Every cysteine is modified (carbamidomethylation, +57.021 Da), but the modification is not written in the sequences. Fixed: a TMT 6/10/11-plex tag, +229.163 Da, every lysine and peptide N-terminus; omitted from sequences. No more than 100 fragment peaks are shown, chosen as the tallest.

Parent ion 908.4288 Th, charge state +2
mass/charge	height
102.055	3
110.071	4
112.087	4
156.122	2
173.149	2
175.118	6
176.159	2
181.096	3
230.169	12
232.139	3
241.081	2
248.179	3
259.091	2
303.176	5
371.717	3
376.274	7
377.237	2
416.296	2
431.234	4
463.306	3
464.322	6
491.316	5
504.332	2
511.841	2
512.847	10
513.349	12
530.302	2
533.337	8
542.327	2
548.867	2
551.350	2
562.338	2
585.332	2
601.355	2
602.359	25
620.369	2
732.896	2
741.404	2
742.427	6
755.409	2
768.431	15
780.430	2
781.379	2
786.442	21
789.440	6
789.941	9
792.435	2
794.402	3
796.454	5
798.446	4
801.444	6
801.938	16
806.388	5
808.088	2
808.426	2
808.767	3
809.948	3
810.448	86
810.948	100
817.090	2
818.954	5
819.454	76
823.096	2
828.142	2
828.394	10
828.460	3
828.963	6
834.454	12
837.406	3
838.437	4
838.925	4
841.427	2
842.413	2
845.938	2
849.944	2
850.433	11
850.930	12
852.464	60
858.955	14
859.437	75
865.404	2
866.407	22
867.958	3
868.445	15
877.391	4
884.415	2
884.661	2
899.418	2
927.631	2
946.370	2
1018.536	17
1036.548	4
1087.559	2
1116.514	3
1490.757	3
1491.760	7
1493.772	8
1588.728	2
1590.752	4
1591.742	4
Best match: FRS(ph)PS(ph)PPQVQAGR
Assignment confidence: 0.99
Other candidates: nothing close
PTMs: phosphorylation on S3 and phosphorylation on S5; Calculated monoisotopic mass: 1814.8433 Da; Share of listed intensity explained: 29%; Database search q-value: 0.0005; Residues whose order the peaks leave open: P4-S5, P7-Q8
Fragment matches: p-H3PO4++ 859.437; y8 852.464; b3-H3PO4 602.359; b5-H3PO4 866.407; y10-H3PO4 1018.536; cleaved tag 230.169; b2 533.337; y1 175.118; y3 303.176; immonium R-NH3 112.087; y4 431.234; y10 1116.514; y2 232.139; y5 530.302; y7 755.409; p-H2O++ 899.418; b1 377.237; b5-H2O 946.370

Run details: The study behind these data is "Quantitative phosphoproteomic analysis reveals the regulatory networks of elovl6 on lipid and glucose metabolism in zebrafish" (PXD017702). In terms of species, the sample is from Danio rerio. Proteins were digested with trypsin. Fragmentation was carried out by HCD, with Q Exactive Plus as the instrument.